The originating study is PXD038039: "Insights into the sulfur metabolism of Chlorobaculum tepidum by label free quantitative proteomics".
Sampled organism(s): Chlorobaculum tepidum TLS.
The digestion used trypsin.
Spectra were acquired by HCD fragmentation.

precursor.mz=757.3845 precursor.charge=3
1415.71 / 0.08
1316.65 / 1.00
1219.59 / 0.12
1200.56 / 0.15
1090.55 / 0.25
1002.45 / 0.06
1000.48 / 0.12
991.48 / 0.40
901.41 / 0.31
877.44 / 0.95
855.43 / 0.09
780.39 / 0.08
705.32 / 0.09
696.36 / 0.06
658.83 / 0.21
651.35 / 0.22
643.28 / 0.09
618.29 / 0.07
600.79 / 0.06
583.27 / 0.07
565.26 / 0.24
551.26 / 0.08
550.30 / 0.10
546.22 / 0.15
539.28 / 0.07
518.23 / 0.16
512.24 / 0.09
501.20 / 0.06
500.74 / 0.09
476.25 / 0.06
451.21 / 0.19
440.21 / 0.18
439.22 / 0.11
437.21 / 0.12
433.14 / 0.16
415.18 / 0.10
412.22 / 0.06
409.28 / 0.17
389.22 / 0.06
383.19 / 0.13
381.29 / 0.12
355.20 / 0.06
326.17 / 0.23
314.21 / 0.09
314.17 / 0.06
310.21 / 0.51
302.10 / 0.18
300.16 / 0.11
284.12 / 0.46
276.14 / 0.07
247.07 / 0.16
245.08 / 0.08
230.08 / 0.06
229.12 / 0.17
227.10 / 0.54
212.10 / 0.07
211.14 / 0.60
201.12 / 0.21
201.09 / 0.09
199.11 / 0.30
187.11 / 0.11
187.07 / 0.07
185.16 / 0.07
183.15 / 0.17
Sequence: MDEGIPLVVPEVNPETIFDR, secure, 99%
Chemical formula: C101H160N24O33S | Theoretical neutral mass: 2269.1300 Da | Mass error: +0.7 ppm | Bond coverage: 14 of 19 | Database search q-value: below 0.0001 | Protein: Aspartate-semialdehyde dehydrogenase (asd, Q8KB62) | Protein's organism: Chlorobaculum tepidum | Residues the ladder does not order: M1-D2, E3-G4, L7-V8, F18-R20
Explained peaks:
m/z 437.21: y3+
m/z 550.30: y4+
m/z 651.35: y5+
m/z 780.39: y6+
m/z 877.44: y7+
m/z 439.22: y7++
m/z 991.48: y8+
m/z 1090.55: y9+
m/z 1219.59: y10+
m/z 1316.65: y11+
m/z 658.83: y11++
m/z 1415.71: y12+
m/z 247.07: b2+
m/z 433.14: b4+
m/z 546.22: b5+
m/z 643.28: b6+
m/z 855.43: b8+
m/z 518.23: a5+
m/z 300.16: int. EGI
m/z 302.10: int. DEG
m/z 310.21: int. PLV
m/z 326.17: int. VPE
m/z 409.28: int. PLVV
m/z 415.18: int. DEGI
m/z 440.21: int. PEVN